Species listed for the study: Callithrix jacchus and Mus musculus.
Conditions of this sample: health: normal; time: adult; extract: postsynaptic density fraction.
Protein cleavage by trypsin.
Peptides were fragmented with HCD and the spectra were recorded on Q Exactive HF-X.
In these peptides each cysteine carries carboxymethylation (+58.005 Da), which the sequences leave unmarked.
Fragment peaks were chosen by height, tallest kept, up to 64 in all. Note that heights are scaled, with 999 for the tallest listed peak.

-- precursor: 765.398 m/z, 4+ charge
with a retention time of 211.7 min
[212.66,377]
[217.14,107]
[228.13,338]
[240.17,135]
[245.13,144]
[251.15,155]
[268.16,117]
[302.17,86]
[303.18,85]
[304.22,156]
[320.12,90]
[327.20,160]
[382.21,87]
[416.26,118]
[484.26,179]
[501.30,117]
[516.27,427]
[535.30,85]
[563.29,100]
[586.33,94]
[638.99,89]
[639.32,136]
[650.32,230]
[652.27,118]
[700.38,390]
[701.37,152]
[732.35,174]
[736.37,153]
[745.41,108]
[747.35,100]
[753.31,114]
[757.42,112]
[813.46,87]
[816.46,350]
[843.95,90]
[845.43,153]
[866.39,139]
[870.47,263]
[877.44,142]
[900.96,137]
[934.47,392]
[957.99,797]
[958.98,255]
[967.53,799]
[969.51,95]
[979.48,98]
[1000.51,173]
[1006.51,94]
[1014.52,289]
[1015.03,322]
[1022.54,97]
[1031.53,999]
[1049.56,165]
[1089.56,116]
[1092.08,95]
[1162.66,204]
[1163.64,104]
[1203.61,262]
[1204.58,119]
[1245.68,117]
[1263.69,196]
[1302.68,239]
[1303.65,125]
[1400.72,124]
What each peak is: 303.18 (y2 +QR); 416.26 (y3 +L); 563.29 (y4 +M(+15.99)); 650.32 (y5 +S); 877.44 (y7 +IN); 934.47 (y8 +G); 1031.53 (y9 +P); 516.27 (y9++); 251.15 (b2 +HL); 736.37 (b6); 1049.56 (b9 +SIL); 1162.66 (b10 +L); 1263.69 (b11 +T); 757.42 (b13++ +HI); 900.96 (b16++ +GDD); 957.99 (b17++ +N); 638.99 (b17+++); 1014.52 (b18++ +L); 586.33 (y5-CH4SO); 747.35 (y6-NH3); 813.46 (y7-CH4SO); 870.47 (y8-CH4SO); 967.53 (y9-CH4SO); 484.26 (y9-CH4SO++); 302.17 (b5-H2O++); 1245.68 (b11-H2O); 268.16 (LPG internal); 382.21 (NLPG internal); 639.32 (b17+++ 13C)
Putative peptide: HLDRVDSILLTHIGDDNLPGINSM(+15.99)LQR
Confidence: secure, 99%
Next best: none in contention
Modifications: oxidation on M24
Chemical formula: C130H216N40O43S
Calculated mass: 3057.5666 Da
Share of listed intensity explained: 54%
Observed mass: 3057.563 Da
Probably co-isolated: NIVNMLINENEVK (2+), giving 228.13 (b2); 327.20 (b3); 732.35 (y6); 845.43 (y7); 1089.56 (y9)